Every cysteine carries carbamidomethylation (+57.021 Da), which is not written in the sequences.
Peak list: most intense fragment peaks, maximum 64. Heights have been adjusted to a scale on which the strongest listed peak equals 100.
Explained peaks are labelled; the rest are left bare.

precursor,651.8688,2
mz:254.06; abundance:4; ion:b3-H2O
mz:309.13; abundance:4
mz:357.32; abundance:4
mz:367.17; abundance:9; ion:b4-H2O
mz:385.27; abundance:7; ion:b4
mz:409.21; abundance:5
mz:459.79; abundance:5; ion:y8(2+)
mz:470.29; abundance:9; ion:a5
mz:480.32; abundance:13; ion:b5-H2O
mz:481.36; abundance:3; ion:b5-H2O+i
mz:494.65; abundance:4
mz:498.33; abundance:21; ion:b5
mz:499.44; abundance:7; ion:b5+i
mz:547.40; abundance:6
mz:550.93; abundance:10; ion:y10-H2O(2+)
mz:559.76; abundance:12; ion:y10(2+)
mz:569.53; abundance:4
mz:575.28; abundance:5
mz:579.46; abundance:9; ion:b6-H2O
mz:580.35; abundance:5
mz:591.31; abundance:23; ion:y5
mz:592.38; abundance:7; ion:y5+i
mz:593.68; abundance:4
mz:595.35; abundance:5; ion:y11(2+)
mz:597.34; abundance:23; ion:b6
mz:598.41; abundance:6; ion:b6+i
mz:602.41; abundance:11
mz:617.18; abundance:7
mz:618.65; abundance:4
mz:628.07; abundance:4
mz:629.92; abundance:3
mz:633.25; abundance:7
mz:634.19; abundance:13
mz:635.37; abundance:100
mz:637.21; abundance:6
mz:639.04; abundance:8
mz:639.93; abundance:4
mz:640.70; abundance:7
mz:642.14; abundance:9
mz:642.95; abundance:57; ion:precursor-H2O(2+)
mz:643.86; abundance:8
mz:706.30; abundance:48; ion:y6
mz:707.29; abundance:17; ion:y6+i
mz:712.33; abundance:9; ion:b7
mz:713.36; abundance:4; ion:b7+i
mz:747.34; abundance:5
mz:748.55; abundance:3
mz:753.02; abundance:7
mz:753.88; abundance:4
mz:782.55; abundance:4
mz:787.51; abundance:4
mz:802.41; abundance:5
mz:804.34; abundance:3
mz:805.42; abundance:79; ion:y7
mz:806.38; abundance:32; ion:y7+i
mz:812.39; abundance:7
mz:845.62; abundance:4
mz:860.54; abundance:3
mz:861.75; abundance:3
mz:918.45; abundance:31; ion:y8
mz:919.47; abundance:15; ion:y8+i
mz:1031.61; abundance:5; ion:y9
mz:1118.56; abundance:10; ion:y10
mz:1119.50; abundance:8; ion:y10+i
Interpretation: LASLLVDPEFAK (99%)
Precursor error: -0.0 ppm | Backbone bonds with an ion: 7 of 11 | Protein match: 6-phosphogluconate dehydrogenase, decarboxylating (KP509_10G059500, A0A8T2TWB1) | Species: Ceratopteris richardii | Residues whose order the peaks leave open: P8-K12

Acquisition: The sample analysed here came from Ceratopteris richardii. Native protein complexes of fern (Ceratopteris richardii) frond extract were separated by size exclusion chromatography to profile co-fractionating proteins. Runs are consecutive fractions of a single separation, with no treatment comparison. The sample: run type: fraction series; material: frond extract; extract: native extract, size exclusion chromatography. Digestion protease: trypsin. The instrument used was Orbitrap Fusion. Fragment m/z values are accurate only to about 0.5.